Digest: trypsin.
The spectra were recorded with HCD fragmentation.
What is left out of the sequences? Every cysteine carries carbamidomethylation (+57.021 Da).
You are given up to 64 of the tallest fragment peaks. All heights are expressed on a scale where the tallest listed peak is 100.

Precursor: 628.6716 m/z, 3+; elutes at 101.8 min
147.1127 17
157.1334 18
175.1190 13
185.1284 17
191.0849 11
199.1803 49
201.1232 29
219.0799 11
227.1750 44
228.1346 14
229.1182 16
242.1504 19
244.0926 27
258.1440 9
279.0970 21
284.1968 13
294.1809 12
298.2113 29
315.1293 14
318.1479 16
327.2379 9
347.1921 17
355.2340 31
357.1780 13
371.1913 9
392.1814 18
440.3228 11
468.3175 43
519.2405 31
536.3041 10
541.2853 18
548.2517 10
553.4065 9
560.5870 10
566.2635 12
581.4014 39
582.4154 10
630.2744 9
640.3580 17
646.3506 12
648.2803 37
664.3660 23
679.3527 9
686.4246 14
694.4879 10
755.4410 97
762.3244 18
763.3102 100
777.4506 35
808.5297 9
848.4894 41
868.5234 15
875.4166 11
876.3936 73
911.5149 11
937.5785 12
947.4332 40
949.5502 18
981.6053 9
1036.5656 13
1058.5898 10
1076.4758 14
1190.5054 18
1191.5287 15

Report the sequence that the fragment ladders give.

The precursor's neutral mass is 1882.993 Da, given m/z 628.6716 and charge 3+.

Here is the y series, read from the C-terminus and starting from water plus a proton (19.018):
y1 147.1127: +128.0949 = K
y3 347.1921: +200.0794 = a gap that fits A + E (order open)
y5 519.2405: +172.0484 = a gap that fits D + G (order open)
y6 648.2803: +129.0398 = E
y7 763.3102: +115.0299 = D
y8 876.3936: +113.0834 = L/I
y9 947.4332: +71.0396 = A
y10 1076.4758: +129.0426 = E
y11 1190.5054: +114.0296 = N
Mass difference, last y ion to MH+: 693.49 = unidentified residues

From the N-terminus, the b series, with one proton (1.007) as its origin:
b2 227.1750: +226.1677 = maybe L/I + L/I
b3 298.2113: +71.0363 = A
b5 468.3175: +170.1062 = a gap that fits A + V, or G + L/I (order open)
b6 581.4014: +113.0839 = L/I
b7 694.4879: +113.0865 = L/I
b8 808.5297: +114.0418 = N
b9 937.5785: +129.0488 = E

Together the steps give [226.1677]A[170.1062]LLNEALDE[172.0484][200.0794]K, with each open stretch written as its mass. L = Leu or Ile.

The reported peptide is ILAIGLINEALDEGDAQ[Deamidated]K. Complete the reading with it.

226.1677 Da is IL, whose residues add up to 226.168.
170.1062 Da is IG, whose residues add up to 170.106.
172.0484 Da is GD, whose residues add up to 172.048.
200.0794 Da is AQ[Deamidated], whose residues add up to 200.080.
The peptide's calculated mass is 1882.989 Da.

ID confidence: high, 99%
Marked peaks:
147.1127  y1
157.1334  int. LA-CO
185.1284  int. LA
199.1803  a2
201.1232  int. LD-CO
227.1750  b2
228.1346  int. IN
229.1182  int. LD
242.1504  int. AIG
244.0926  int. NE
258.1440  y2-H2O
284.1968  int. IGL
298.2113  b3
315.1293  int. NEA
347.1921  y3
355.2340  int. LAIG
357.1780  int. INE
440.3228  a5
468.3175  b5
519.2405  y5
553.4065  a6
581.4014  b6
630.2744  y6-H2O
648.2803  y6
694.4879  b7
763.3102  y7
808.5297  b8
876.3936  y8
937.5785  b9
947.4332  y9
1076.4758  y10
1190.5054  y11